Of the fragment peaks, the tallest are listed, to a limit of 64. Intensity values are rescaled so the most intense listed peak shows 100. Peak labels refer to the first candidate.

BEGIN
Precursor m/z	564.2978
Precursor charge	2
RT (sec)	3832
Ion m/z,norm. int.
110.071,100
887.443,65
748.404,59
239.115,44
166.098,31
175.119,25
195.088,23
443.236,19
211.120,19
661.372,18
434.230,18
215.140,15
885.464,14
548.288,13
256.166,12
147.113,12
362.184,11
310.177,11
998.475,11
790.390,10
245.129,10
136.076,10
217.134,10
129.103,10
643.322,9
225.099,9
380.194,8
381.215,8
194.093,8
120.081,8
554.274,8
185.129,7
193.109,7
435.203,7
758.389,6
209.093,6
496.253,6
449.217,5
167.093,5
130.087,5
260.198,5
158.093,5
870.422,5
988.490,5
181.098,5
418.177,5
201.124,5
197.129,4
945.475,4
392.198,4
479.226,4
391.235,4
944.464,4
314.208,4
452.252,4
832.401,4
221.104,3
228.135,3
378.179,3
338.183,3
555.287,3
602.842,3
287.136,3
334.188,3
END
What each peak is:
175.119  y1 +R
435.203  y3 +ME
548.288  y4 +L
661.372  y5 +L
748.404  y6 +S
885.464  y7 +H
443.236  y7^2
380.194  b3 +EIH
158.093  y1-17
287.136  y2-17
418.177  y3-17
434.230  y7-18^2
362.184  b3-18
449.217  b4-18
215.140  a2
201.124  int SL
225.099  int HS
314.208  int SLL
338.183  int IHS
110.071  imm. H
ID: EIHSLLMER (0.99)
Modifications: none
Elemental formula: C48H82N14O15S
Monoisotopic mass: 1126.5805 Da
Precursor error: +0.5 ppm
From protein: Alpha-1,4 glucan phosphorylase (glgP, D5RDL7)
Precursor neutral mass: 1126.581 Da
Order taken from the database: E1-I2, M7-E8

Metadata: Sample source (organism): Fusobacterium nucleatum subsp. nucleatum ATCC 23726. The digesting enzyme was trypsin. The mass spectrometer used was Orbitrap Fusion, with HCD as the fragmentation method.